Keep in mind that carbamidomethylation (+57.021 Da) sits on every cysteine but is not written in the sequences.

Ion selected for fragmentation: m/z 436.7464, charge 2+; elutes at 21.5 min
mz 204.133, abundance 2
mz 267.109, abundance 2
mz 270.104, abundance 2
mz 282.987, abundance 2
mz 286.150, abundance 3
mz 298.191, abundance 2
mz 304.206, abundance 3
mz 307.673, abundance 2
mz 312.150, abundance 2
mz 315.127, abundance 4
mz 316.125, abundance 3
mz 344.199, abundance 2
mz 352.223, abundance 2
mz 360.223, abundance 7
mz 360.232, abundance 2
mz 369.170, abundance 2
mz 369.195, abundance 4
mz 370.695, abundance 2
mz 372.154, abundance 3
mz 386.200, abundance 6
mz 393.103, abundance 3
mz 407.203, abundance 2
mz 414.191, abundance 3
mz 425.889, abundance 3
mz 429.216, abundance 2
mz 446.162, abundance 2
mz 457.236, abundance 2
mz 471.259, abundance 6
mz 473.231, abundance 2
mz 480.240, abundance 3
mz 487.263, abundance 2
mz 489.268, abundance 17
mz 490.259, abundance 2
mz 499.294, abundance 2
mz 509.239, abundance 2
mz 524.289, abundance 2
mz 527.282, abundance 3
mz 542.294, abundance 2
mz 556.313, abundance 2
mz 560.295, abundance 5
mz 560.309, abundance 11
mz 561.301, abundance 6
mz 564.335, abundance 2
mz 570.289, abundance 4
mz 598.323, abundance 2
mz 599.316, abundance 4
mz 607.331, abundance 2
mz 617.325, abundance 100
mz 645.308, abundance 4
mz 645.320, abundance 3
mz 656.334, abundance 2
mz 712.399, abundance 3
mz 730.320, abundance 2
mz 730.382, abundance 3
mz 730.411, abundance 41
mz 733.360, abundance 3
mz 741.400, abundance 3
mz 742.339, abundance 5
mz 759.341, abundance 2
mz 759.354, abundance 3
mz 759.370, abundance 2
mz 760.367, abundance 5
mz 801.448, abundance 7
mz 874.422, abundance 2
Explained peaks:
204.133  y2
360.223  y4
471.259  y5-H2O
489.268  y5
542.294  y6-H2O
560.309  y6
570.289  b7
599.316  y7-H2O
617.325  y7
712.399  y8-H2O
730.411  y8
801.448  y9
Interpretation: AALGAEGVGK (99%)
Bonds covered: 8 of 9 | Protein: L-erythro-3,5-diaminohexanoate dehydrogenase N-terminal domain-containing protein (NEF87_002591, A0ABY6HUP6) | Residues: 300-309 | Taxon: Candidatus Lokiarchaeum | Neutral mass: 871.478 Da

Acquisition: Organism of origin: Candidatus Lokiarchaeum ossiferum. Mild formaldehyde crosslinking, detergent lysis, anti-Lokiactin or IgG magnetic-bead IP; on-bead LysC/trypsin digestion, C18 StageTips; nanoLC (Aurora C18, 60 min gradient) on timsTOF HT in DDA-PASEF mode; FragPipe label-free quantification. Sample conditions: material: formaldehyde-crosslinked cell lysate; treatment: anti-Lokiactin antibody pull-down; extract: immunoprecipitation, on-bead digest. The digest was prepared with trypsin. Spectra from timsTOF HT.